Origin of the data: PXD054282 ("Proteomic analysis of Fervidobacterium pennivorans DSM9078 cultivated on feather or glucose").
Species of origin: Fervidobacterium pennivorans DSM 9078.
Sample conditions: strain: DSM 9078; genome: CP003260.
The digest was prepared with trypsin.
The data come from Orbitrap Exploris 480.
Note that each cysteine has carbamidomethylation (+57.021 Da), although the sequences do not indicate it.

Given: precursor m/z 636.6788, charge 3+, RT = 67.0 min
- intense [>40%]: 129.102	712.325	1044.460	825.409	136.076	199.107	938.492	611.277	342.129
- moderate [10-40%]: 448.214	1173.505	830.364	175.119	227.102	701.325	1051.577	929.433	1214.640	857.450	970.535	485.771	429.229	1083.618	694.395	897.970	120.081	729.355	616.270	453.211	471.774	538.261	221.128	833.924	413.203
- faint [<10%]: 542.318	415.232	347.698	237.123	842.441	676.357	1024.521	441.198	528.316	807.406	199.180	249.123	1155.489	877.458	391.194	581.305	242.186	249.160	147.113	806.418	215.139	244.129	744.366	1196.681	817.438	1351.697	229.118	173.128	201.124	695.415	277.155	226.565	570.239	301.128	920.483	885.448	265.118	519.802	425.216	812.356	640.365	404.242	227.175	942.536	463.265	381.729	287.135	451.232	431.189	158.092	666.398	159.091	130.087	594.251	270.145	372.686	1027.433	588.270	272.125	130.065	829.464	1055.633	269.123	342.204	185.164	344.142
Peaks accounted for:
* 175.119 = y1 +R
* 391.194 = y3 +SE
* 448.214 = y4 +G
* 611.277 = y5 +Y
* 712.325 = y6 +T
* 825.409 = y7 +L
* 938.492 = y8 +L
* 1051.577 = y9 +L
* 1214.640 = y10 +Y
* 1351.697 = y11 +H
* 676.357 = y11²⁺
* 833.924 = y14²⁺ +DSL
* 897.970 = y15²⁺ +K
* 242.186 = b2 +IK
* 347.698 = b6²⁺
* 857.450 = b7 +Y
* 429.229 = b7²⁺
* 970.535 = b8 +L
* 485.771 = b8²⁺
* 1083.618 = b9 +L
* 542.318 = b9²⁺
* 158.092 = y1-NH3
* 287.135 = y2-NH3
* 431.189 = y4-NH3
* 594.251 = y5-NH3
* 807.406 = y7-H2O
* 920.483 = y8-H2O
* 942.536 = a8
* 173.128 = int SL-CO
* 199.180 = int LL-CO
* 201.124 = int SL
* 215.139 = int LT
* 227.175 = int LL
* 237.123 = int TY-CO
* 244.129 = int KD
* 249.160 = int YL-CO
* 265.118 = int TY
* 277.155 = int YL
* 301.128 = int HY
* 453.211 = int DSLH
* 136.076 = Y immonium
Best candidate: IKDSLHYLLLTYGSER [secure]
Mods: none; Elemental formula: C87H138N22O26; Theoretical neutral mass: 1907.0153 Da; Precursor mass error: -0.4 ppm; Explained intensity: 49%; Backbone bonds with an ion: 12 of 15; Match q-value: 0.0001; Protein match: GGDEF domain-containing protein (Ferpe_0755, H9UBI0); Observed mass: 1907.015 Da; Residues the ladder does not order: D3-L5, S14-E15